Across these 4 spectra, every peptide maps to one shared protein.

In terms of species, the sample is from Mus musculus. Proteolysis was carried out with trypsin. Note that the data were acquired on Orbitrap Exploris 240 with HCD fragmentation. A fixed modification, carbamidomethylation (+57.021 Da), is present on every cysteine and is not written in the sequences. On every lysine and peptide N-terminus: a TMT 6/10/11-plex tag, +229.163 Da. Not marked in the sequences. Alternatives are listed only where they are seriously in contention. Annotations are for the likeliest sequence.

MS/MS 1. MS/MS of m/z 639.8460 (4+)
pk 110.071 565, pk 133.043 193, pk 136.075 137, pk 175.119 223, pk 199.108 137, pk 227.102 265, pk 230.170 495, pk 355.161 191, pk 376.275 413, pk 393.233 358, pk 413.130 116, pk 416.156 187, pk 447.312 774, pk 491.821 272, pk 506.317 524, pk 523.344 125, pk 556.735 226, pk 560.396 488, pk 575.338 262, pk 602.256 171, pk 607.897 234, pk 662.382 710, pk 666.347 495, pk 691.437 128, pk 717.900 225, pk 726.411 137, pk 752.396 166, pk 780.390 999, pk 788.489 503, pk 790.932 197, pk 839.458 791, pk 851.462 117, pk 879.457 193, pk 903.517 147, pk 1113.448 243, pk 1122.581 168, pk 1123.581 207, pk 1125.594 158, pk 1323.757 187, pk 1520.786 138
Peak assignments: b4 (780.390) | y12++ (839.458) | y9++ (662.382) | H immonium (110.071) | b2 (506.317) | b3 (666.347) | cleaved tag (230.170) | b1 (393.233) | y6++ (491.821) | int. PE (227.102) | y10-NH3++ (717.900) | y1 (175.119) | y11++ (790.932) | C(cam) immonium (133.043) | b5 (879.457) | int. PEQ (355.161) | y9 (1323.757) | a4 (752.396) | int. PE-CO (199.108) | Y immonium (136.075) | y10++ (726.411) | a5 (851.462)
Possible sequences:
1. YLCNVPEQPEDKIHTVR, 99%

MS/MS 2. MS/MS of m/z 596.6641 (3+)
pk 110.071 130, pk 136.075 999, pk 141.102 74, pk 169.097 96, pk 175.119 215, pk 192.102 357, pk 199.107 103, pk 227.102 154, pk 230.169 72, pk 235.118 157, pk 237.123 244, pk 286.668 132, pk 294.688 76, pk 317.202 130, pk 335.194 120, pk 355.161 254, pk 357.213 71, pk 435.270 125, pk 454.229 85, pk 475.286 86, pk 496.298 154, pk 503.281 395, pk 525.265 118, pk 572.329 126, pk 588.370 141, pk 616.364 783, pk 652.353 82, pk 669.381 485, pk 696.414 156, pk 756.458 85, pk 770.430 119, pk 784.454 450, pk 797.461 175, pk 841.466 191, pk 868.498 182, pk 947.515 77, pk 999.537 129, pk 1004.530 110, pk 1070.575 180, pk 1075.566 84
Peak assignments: Y immonium (136.075) | b3 (616.364) | y5 (669.381) | b5 (784.454) | b2 (503.281) | y1 (175.119) | y7 (841.466) | int. PH (235.118) | a3 (588.370) | y4++ (286.668) | b1 (317.202) | H immonium (110.071) | y4 (572.329) | y3 (435.270) | y5++ (335.194) | y6 (770.430) | y8 (1004.530) | int. TP (199.107) | int. PA (169.097) | a2 (475.286) | a5 (756.458) | y9 (1075.566) | y5-NH3 (652.353) | b6 (947.515) | int. PA-CO (141.102) | cleaved tag (230.169)
Possible sequences:
1. SWLPAYATPHFIR, 99%

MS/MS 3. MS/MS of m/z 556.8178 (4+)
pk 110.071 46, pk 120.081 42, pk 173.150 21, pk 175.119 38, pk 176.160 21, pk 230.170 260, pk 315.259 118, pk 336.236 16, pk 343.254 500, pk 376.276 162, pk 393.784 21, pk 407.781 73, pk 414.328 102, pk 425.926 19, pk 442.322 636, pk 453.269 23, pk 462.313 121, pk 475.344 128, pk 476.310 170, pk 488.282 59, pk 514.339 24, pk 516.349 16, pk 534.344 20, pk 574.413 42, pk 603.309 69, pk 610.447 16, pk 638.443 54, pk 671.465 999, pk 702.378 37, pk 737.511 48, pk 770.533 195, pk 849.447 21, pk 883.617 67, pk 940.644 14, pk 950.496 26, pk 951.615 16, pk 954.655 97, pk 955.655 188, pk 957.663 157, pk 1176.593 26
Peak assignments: b1 (343.254) | cleaved tag (230.170) | b4++ (476.310) | a1 (315.259) | b3++ (407.781) | y5 (603.309) | y4 (488.282) | H immonium (110.071) | F immonium (120.081) | y1 (175.119) | y6 (702.378) | y8 (950.496) | y10 (1176.593) | y7 (849.447) | b4 (951.615)
Possible sequences:
1. LNKHPPETFVDALER, 99%

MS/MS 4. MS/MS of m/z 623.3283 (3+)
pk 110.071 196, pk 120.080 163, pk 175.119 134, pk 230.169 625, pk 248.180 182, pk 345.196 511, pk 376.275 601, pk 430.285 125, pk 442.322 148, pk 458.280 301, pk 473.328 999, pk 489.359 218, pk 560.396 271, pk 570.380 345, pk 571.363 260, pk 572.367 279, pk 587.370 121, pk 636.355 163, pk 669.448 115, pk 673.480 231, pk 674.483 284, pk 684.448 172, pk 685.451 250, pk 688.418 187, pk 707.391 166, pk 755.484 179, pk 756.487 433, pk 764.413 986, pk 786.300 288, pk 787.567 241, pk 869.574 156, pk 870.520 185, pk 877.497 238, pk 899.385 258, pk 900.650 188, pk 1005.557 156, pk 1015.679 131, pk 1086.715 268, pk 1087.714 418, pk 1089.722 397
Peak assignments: cleaved tag (230.169) | b5 (756.487) | b3 (570.380) | y6 (786.300) | y7 (899.385) | b6 (870.520) | F immonium (120.080) | b2 (442.322) | y1 (175.119) | b4 (669.448)
Possible sequences:
1. VIQVSNVLSFCGCR, 99%
Looks chimeric with: DIILALK, charge 2, m/z 622.42; its peaks: y1 (376.275) | b2 (458.280) | y2 (489.359) | y3 (560.396) | b3 (571.363) | y4 (673.480) | b4 (684.448) | b5 (755.484)

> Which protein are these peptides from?
Long-chain fatty acid transport protein 5 (Slc27a5, Q4LDG0).

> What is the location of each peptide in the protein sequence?
LNKHPPETFVDALER (107-121), VIQVSNVLSFCGCR (311-324), YLCNVPEQPEDKIHTVR (387-403), SWLPAYATPHFIR (617-629).

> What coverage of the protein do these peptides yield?
Out of 689 residues, 59; that is 9%.